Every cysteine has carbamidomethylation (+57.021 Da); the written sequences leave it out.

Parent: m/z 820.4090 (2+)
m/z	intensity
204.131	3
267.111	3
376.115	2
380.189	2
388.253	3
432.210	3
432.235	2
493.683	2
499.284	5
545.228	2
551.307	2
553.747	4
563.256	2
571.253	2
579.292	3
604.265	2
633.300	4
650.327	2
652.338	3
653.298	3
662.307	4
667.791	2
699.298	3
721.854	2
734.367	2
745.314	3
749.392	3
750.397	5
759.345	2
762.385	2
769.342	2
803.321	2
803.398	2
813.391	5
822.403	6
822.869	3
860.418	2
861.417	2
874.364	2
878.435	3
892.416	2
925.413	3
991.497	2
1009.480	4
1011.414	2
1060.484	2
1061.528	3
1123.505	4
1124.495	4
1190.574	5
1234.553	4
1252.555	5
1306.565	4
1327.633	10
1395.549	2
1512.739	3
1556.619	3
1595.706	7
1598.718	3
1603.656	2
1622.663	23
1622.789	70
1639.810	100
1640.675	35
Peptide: QALHEAVEMDQAIGK (0.99)
Monoisotopic mass: 1638.8036 Da; Error: -0.1 ppm; Explained intensity: 45%; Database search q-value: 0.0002; Precursor neutral mass: 1638.803 Da
Annotation:
204.131	3	y(2)
267.111	3	unassigned
376.115	2	internal EMD
380.189	2	unassigned
388.253	3	y(4)
432.210	3	unassigned
432.235	2	b(4)-H2O
493.683	2	unassigned
499.284	5	y(5)-NH3
545.228	2	unassigned
551.307	2	unassigned
553.747	4	b(10)-H2O^2+
563.256	2	unassigned
571.253	2	unassigned
579.292	3	b(5)
604.265	2	unassigned
633.300	4	b(6)-NH3
650.327	2	b(6)
652.338	3	unassigned
653.298	3	b(12)-H2O^2+
662.307	4	b(12)^2+
667.791	2	unassigned
699.298	3	unassigned
721.854	2	unassigned
734.367	2	unassigned
745.314	3	unassigned
749.392	3	b(7)
750.397	5	unassigned
759.345	2	unassigned
762.385	2	y(7)
769.342	2	unassigned
803.321	2	unassigned
803.398	2	unassigned
813.391	5	unassigned
822.403	6	unassigned
822.869	3	unassigned
860.418	2	b(8)-H2O
861.417	2	b(8)-NH3
874.364	2	unassigned
878.435	3	b(8)
892.416	2	unassigned
925.413	3	unassigned
991.497	2	unassigned
1009.480	4	b(9)
1011.414	2	unassigned
1060.484	2	unassigned
1061.528	3	y(10)
1123.505	4	unassigned
1124.495	4	b(10)
1190.574	5	y(11)
1234.553	4	b(11)-H2O
1252.555	5	b(11)
1306.565	4	b(12)-NH3
1327.633	10	y(12)
1395.549	2	unassigned
1512.739	3	unassigned
1556.619	3	unassigned
1595.706	7	unassigned
1598.718	3	unassigned
1603.656	2	unassigned
1622.663	23	unassigned
1622.789	70	unassigned
1639.810	100	precursor
1640.675	35	unassigned

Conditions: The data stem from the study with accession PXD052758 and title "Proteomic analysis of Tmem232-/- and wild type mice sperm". Sample from Mus musculus. Experimental condition: material: sperm from caudal epididymis; time: 8 weeks old; multiplexed genotypes: Tmem232 knockout and wild type. The peptides come from proteins digested with trypsin. Mass spectrometer used: timsTOF Pro. Note that fragments of known charge are reported as if singly charged.